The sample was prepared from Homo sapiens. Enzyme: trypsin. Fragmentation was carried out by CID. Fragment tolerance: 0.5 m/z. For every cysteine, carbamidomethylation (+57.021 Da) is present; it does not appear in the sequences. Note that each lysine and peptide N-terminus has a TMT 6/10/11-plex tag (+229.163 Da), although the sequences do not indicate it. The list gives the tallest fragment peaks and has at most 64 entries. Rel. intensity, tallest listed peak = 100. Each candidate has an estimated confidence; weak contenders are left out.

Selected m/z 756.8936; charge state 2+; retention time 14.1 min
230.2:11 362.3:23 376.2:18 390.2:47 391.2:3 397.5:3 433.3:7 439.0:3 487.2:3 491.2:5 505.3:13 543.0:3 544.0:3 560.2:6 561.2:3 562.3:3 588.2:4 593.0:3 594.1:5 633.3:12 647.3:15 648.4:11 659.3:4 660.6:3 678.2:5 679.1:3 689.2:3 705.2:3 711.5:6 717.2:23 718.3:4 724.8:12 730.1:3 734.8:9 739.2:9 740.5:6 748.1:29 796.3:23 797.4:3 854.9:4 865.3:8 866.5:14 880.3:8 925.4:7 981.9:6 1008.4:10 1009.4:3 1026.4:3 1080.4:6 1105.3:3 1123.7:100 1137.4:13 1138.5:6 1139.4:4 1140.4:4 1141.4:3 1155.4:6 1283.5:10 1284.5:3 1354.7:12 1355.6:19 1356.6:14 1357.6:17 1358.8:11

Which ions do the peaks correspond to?
362.3 (a1), 376.2 (y1), 390.2 (b1), 391.2 (b1 isotope), 505.3 (y2), 560.2 (a3), 588.2 (b3), 633.3 (y3), 717.2 (b4), 718.3 (b4 isotope), 748.1 (p-18^2), 796.3 (y4), 797.4 (y4 isotope), 880.3 (b5), 925.4 (y5), 1008.4 (b6), 1026.4 (y6), 1123.7 (y7), 1137.4 (b7), 1138.5 (b7 isotope)

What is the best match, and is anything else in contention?
CPTEYQEK
Conf.: almost certain, 99%